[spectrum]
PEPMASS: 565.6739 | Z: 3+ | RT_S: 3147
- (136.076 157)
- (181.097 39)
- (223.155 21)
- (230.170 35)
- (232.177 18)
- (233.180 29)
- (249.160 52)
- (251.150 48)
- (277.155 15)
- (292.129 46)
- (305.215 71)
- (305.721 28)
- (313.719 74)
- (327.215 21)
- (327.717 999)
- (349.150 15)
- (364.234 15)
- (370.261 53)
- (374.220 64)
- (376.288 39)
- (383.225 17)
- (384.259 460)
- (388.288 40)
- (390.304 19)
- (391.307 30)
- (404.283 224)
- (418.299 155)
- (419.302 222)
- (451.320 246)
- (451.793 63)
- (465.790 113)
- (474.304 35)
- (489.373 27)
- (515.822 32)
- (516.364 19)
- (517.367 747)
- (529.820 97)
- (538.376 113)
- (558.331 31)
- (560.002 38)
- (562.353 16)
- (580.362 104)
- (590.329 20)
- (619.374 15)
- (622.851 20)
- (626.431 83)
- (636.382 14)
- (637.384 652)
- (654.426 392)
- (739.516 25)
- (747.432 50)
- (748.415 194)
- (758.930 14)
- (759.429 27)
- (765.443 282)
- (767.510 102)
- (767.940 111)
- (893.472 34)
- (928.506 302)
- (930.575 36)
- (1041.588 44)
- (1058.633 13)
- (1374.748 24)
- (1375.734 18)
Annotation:
m/z 136.076: immonium Y
m/z 223.155: LH-CO internal
m/z 249.160: LY-CO internal
m/z 251.150: LH internal
m/z 277.155: LY internal
m/z 292.129: YQ internal
m/z 305.215: intact tag
m/z 327.717: b(3)²⁺
m/z 349.150: YQG internal
m/z 364.234: LHL internal
m/z 374.220: y(4)-H2O²⁺
m/z 376.288: a(1)
m/z 383.225: y(4)²⁺
m/z 384.259: b(4)²⁺
m/z 404.283: b(1)
m/z 451.320: y(1)
m/z 465.790: b(5)²⁺
m/z 489.373: a(2)
m/z 517.367: b(2)
m/z 529.820: b(6)²⁺
m/z 558.331: b(7)²⁺
m/z 560.002: prec-NH3³⁺
m/z 562.353: y(2)-H2O
m/z 580.362: y(2)
m/z 619.374: y(3)-H2O
m/z 622.851: b(8)²⁺
m/z 626.431: a(3)
m/z 637.384: y(3)
m/z 654.426: b(3)
m/z 739.516: a(4)
m/z 747.432: y(4)-H2O
m/z 748.415: y(4)-NH3
m/z 765.443: y(4)
m/z 767.510: b(4)
m/z 928.506: y(5)
m/z 930.575: b(5)
m/z 1041.588: y(6)
m/z 1058.633: b(6)
Plausible peptides:
* (tmtpro)-VLHLYQGEK(tmtpro) (0.99)
Formula: C66[13C]14H129N15[15N]4O20 | Calculated mass: 1694.0012 Da | Precursor mass error: -0.8 ppm | Protein: Constitutive coactivator of peroxisome proliferator-activated receptor gamma (Fam120b, Q6RI63) | Position in protein: 274-282 | Neutral mass: 1694.000 Da | Stretches of unproven order: none

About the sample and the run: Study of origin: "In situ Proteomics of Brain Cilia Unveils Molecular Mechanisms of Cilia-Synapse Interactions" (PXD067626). The analysed material came from Mus musculus. Experimental condition: extract: streptavidin-enriched biotinylated proteins; fraction: fraction 8. Peptides were produced with trypsin as the protease. The fragments were produced by HCD.